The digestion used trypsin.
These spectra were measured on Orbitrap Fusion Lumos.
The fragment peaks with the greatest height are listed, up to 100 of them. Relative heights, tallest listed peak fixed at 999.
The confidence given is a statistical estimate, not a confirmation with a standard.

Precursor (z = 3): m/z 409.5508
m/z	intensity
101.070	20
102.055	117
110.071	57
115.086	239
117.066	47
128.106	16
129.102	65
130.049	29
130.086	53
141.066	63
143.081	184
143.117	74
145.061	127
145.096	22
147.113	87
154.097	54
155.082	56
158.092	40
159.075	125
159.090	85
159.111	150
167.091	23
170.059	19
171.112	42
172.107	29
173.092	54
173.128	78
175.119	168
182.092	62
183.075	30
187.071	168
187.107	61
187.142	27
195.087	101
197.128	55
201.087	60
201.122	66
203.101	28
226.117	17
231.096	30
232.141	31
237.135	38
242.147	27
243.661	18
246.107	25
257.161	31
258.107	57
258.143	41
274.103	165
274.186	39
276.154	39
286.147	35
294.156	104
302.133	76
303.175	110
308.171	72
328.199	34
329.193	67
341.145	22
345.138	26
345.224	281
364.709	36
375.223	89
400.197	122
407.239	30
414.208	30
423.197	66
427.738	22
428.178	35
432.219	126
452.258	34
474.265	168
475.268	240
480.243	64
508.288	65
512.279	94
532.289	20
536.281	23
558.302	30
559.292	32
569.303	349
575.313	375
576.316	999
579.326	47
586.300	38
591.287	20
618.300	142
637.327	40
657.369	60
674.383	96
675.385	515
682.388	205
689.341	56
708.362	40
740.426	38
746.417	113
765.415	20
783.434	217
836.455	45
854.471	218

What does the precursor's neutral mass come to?
The neutral mass is 1225.631 Da, from (m/z − 1.00728) × 3.

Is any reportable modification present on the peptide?
No, none to report.

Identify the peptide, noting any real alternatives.
VSGEATIGHVEK - high, 99%

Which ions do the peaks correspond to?
102.055 (immonium E), 110.071 (immonium H), 129.102 (y1-H2O+), 130.086 (y1-NH3+), 147.113 (y1+), 159.111 (a2+), 187.107 (b2+), 226.117 (b3-H2O+), 258.143 (y2-H2O+), 276.154 (y2+), 375.223 (y3+), 427.738 (y8++), 512.279 (y4+), 569.303 (y5+), 682.388 (y6+), 783.434 (y7+), 836.455 (y8-H2O+), 854.471 (y8+)

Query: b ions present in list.
b2.

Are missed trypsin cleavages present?
No missed sites.

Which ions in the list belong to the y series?
y1, y2, y3, y4, y5, y6, y7 and y8.

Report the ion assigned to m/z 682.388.
The peak at m/z 682.388 belongs to y6+, i.e. the last 6 residues (IGHVEK), charge 1+.